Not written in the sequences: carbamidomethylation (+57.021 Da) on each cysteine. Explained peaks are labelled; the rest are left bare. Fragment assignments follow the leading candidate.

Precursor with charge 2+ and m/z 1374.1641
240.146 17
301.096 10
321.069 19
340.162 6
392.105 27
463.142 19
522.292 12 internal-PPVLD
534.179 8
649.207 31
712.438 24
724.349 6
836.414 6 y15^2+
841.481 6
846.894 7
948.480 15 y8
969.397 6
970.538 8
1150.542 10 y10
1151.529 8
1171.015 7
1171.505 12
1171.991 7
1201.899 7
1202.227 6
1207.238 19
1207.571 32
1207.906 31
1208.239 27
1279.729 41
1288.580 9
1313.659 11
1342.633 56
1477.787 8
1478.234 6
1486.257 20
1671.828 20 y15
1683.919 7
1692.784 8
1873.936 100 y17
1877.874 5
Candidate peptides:
- QPENNYKTTPPVLDSDGSFFLYSK - 60%
Observed mass: 2746.314 Da

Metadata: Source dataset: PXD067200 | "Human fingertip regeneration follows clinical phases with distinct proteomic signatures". The sample is from Homo sapiens. Experimental condition: material: wound fluid; clinical group: fingertip amputation wound; treatment: silicone finger cap. Proteins were digested with trypsin. The instrument used was Q Exactive HF.